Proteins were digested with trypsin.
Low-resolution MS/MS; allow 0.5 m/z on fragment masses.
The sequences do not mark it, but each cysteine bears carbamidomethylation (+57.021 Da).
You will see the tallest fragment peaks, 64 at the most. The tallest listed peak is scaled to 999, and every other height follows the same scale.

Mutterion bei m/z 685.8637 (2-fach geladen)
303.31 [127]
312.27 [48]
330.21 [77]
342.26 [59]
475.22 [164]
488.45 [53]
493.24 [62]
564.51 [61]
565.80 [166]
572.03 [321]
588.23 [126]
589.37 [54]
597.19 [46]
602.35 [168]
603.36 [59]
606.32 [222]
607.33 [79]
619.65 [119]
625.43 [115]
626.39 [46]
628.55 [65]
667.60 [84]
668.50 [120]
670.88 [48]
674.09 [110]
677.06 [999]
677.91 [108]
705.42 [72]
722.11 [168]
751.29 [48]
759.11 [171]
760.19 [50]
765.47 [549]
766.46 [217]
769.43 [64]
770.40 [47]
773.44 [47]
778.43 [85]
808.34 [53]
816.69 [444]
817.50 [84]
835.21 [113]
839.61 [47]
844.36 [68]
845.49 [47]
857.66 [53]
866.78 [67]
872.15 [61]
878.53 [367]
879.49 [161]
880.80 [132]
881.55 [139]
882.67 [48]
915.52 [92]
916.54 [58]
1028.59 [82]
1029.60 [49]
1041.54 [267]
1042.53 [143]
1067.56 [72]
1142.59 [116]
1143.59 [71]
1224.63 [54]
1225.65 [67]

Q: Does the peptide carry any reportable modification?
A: No, none to report.

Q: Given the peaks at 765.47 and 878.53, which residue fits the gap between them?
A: The difference is 113.06, which corresponds to leucine or isoleucine (L/I), residue mass 113.08.

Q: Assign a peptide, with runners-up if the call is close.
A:
- DLTYLYNDLLK	firm, 99%

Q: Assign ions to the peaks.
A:
ion	m/z
b3-H2O	312.27
b3	330.21
b4-H2O	475.22
y4	488.45
b4	493.24
y9 2+	572.03
b5-H2O	588.23
b5-H2O isotope	589.37
y5	602.35
y5 isotope	603.36
b5	606.32
b5 isotope	607.33
y10 2+	628.55
precursor-H2O 2+	677.06
b6-H2O	751.29
y6	765.47
y6 isotope	766.46
b6	769.43
y7	878.53
y7 isotope	879.49
y8	1041.54
y8 isotope	1042.53
y9	1142.59
y9 isotope	1143.59
b10	1224.63

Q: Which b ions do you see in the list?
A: b3, b4, b5, b6 and b10.